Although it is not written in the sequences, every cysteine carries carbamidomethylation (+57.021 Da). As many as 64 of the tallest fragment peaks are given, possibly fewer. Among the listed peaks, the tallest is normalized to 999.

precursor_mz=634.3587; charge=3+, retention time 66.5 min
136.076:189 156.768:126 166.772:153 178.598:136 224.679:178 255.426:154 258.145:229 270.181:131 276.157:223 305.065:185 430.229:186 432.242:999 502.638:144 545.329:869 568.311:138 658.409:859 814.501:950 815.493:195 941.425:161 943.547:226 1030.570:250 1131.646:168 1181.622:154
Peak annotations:
  276.16 y_2
  432.24 y_4
  545.33 y_5
  658.41 y_6
  814.50 y_8
  943.55 y_9
  1030.57 y_10
  1131.65 y_11
  258.15 b_3
  430.23 b_5
  270.18 int. IGV
Sequences that fit:
* LGSTAIGVATSEGVILGVEK (firm, 99%)
Modified residues: none | Formula: C83H145N21O29 | Calculated mass: 1900.0517 Da | Precursor mass error: +1.3 ppm | Protein: Proteasome subunit alpha type (SMACR_01694, A0A8S9A458) | Taxon: Sordaria macrospora

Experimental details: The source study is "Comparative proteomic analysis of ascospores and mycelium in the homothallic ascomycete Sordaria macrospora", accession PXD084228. Derived from Sordaria macrospora. The proteins were cleaved with trypsin. How were the spectra acquired? On Q Exactive HF, using HCD.